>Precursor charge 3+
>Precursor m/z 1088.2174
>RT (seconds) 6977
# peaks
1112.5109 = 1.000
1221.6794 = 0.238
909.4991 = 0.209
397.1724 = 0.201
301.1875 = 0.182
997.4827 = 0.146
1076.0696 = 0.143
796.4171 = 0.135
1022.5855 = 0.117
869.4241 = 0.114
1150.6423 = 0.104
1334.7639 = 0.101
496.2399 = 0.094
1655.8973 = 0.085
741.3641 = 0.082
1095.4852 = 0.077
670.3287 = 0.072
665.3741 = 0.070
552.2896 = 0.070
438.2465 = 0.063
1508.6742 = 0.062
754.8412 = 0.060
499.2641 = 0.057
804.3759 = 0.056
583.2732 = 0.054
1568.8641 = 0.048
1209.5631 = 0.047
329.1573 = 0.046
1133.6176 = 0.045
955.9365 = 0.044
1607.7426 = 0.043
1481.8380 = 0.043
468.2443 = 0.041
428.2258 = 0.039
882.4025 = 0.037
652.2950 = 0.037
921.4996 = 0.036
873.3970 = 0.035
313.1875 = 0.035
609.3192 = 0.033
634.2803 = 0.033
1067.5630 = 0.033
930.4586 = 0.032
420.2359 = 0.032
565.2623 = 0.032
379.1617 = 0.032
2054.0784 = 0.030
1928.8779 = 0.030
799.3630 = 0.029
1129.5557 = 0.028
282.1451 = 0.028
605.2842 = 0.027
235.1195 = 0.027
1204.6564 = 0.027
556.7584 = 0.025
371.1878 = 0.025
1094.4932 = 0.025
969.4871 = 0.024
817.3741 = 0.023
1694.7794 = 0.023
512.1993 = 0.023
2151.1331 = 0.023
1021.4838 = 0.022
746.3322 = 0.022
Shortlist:
1) RGDVAGNAQQDPPSDVSSFIAQIIMLNHPGK [99%]
Mods: none
Molecular formula: C140H224N42O46S
Precursor error: +3.2 ppm
Cleavages seen: 23 of 30
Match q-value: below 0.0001
From protein: Elongation factor 1-alpha (eef1a1l3, Q7ZWA1)
Position in protein: 347-377
Species: Danio rerio
Observed mass: 3261.630 Da
Stretches of unproven order: R1-D3, G6-N7, P13-D15, P29-K31
Peaks accounted for: 1112.51 -> b11, 1221.68 -> y11, 909.50 -> y8, 397.17 -> int. DPPS, 301.19 -> y3, 997.48 -> b10, 1076.07 -> y20 2+, 796.42 -> y7, 1022.59 -> y9, 869.42 -> b9, 1150.64 -> y10, 1334.76 -> y12, 496.24 -> int. PPSDV, 1655.90 -> y15, 741.36 -> b8, 1095.49 -> b11-NH3, 670.33 -> b7, 665.37 -> y6, 552.29 -> y5, 438.25 -> y4, 1508.67 -> b15, 754.84 -> b15 2+, 499.26 -> b5, 804.38 -> b16 2+, 583.27 -> int. PPSDVS, 1568.86 -> y14, 1209.56 -> b12, 329.16 -> b3, 1133.62 -> y10-NH3, 955.94 -> b19-H2O 2+, 1607.74 -> b16, 1481.84 -> y13, 428.23 -> b4, 882.40 -> b18-H2O 2+, 313.19 -> int. IAQ, 1067.56 -> y20-NH3 2+, 420.24 -> y4-H2O, 2054.08 -> y19, 1928.88 -> b19, 282.15 -> int. PPS, 605.28 -> b12 2+, 235.12 -> int. HP, 1204.66 -> y11-NH3, 556.76 -> b11 2+, 371.19 -> b8 2+, 1094.49 -> b11-H2O, 969.49 -> a10, 1694.78 -> b17, 2151.13 -> y20, 1021.48 -> b20 2+, 746.33 -> b15-NH3 2+

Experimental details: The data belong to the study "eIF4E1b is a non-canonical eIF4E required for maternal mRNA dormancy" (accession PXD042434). Sample origin: Danio rerio. Digestion enzyme: trypsin. Fragmentation method: HCD.